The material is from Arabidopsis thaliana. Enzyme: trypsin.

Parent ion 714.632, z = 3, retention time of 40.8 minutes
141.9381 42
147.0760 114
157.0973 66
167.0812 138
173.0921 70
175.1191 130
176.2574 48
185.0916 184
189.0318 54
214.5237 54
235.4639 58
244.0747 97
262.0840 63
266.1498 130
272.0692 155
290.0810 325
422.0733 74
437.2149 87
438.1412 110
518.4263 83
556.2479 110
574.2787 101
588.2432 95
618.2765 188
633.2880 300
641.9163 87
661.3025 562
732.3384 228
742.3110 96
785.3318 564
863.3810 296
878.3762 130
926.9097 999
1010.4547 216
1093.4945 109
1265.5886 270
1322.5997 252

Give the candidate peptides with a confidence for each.
EC(cam)PSVSC(cam)GPGTFMASHFDR
Match probability: 99%
Other contenders: none

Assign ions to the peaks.
175.1191 = y1, 437.2149 = y3, 574.2787 = y4, 661.3025 = y5, 732.3384 = y6, 863.3810 = y7, 1010.4547 = y8, 556.2479 = y9^2, 1265.5886 = y11, 633.2880 = y11^2, 1322.5997 = y12, 785.3318 = y14^2, 878.3762 = y16^2, 926.9097 = y17^2, 618.2765 = y17^3, 290.0810 = b2, 1093.4945 = y9-18, 272.0692 = b2-18, 262.0840 = a2, 157.0973 = internal PS-28, 167.0812 = internal PS-18, 185.0916 = internal PS, 588.2432 = internal PSVSC(cam)G